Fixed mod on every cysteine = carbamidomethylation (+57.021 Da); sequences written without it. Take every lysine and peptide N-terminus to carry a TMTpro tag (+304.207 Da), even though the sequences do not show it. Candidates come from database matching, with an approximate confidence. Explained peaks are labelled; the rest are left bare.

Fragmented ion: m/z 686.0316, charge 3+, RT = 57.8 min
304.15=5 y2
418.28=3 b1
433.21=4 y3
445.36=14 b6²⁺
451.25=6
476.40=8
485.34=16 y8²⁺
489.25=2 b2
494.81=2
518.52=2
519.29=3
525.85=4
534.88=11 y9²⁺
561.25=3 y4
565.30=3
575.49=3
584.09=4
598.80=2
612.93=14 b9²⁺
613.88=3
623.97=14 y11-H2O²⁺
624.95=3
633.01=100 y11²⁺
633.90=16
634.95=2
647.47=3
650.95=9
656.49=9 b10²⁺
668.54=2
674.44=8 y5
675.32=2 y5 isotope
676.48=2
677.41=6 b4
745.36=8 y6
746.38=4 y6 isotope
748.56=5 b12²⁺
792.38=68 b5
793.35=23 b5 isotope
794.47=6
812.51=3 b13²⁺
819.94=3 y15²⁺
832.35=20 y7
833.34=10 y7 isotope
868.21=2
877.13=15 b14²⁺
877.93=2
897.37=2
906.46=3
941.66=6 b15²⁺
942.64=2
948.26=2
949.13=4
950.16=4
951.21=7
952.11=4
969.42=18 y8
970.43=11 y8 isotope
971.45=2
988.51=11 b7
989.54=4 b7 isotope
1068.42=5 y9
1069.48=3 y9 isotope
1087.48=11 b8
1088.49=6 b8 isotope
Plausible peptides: {"IAGMDPVVHSALQEER": "99%"}
Mods: only the fixed ones
Chemical formula: C82[13C]7H147N23[15N]2O28S
Calculated monoisotopic mass: 2055.0744 Da
Precursor mass error: -0.7 ppm
Share of listed intensity explained: 79%
Bond coverage: 14 of 15
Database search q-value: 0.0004
Protein: 4'-phosphopantetheine phosphatase (PANK4, Q9NVE7)
Taxon: Homo sapiens

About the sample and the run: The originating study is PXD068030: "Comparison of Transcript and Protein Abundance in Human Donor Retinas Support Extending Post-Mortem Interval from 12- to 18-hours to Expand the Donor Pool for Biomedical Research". The sample was sourced from Homo sapiens. The digesting enzyme was trypsin. The mass spectrometer used was Orbitrap Eclipse, with CID as the fragmentation method. Fragment tolerance: 0.5 m/z.